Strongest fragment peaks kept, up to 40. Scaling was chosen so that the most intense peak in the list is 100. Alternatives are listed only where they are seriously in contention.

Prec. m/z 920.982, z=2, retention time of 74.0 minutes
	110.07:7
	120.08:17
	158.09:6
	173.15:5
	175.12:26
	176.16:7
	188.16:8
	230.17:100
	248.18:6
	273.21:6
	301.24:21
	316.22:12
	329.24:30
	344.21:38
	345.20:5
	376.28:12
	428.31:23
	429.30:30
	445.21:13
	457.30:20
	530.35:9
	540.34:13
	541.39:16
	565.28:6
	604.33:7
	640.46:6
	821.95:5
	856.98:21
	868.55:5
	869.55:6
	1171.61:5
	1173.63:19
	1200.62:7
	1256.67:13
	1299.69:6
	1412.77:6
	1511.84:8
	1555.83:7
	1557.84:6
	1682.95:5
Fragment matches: y1 (175.12), b1 (344.21), b2 (457.30), b3 (604.33), y1-NH3 (158.09), y11-CH4SO (1173.63), b3-CH4SO (540.34), a1 (316.22), a2 (429.30), imm F (120.08), cleaved tag (230.17)
Interpretation: [+229.1629]-NIM[+15.9949]PLSAAM[+15.9949]FLSER (0.90)
PTMs: a TMT 6/10/11-plex tag on the N-terminus, oxidation on M3 and oxidation on M9 | Elemental formula: C77[13C]4H134N19[15N]O24S2 | Calculated mass: 1839.9426 Da | Matched intensity: 51% | Bonds covered: 4 of 13 | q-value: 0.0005 | Protein's organism: Mus musculus | Order not shown by the fragments: P4-E13

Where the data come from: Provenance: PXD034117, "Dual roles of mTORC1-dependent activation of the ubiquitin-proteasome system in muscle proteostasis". Source organism: Mus musculus. Recorded for this sample: material: skeletal muscle. Digestion: trypsin. Run on Q Exactive HF.